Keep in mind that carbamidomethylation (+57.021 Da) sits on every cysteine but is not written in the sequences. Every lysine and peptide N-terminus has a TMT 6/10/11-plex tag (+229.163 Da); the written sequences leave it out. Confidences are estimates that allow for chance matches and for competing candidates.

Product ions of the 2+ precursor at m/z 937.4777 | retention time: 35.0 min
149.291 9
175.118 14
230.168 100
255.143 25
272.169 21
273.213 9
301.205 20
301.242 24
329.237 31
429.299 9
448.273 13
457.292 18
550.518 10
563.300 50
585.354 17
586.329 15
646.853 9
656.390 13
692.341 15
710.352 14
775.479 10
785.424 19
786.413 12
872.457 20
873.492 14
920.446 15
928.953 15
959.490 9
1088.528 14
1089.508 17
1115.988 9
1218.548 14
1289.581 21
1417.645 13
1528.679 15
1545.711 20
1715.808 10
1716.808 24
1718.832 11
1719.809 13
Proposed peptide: VQQAESSEAESNLPR
Confidence: secure
Modifications: only the fixed ones | Chemical formula: C74[13C]4H129N22[15N]O30 | Monoisotopic mass: 1872.9380 Da | Bond coverage: 11 of 14 | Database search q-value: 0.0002 | Observed mass: 1872.941 Da | Order not fixed by the main ion series: A9-E10, S11-L13
Peak assignments: y1 at 175.118, intact tag at 230.168, y2-NH3 at 255.143, y2 at 272.169, a1 at 301.242, b1 at 329.237, a2 at 429.299, b2 at 457.292, b3 at 585.354, y5 at 586.329, b4 at 656.390, b5 at 785.424, y7 at 786.413, b6 at 872.457, prec-NH3++ at 928.953, b7 at 959.490, b8 at 1088.528, y10 at 1089.508, y11 at 1218.548, y12 at 1289.581, y13 at 1417.645, y14-NH3 at 1528.679, y14 at 1545.711

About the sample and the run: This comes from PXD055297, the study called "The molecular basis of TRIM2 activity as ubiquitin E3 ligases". Species in the dataset: Homo sapiens and Mus musculus. Sample details: method: TMT isobaric labelling, high pH reversed-phase fractionation, nanoLC-MS/MS DDA; fraction: fraction 3. The digestion used trypsin. Fragmentation used: HCD.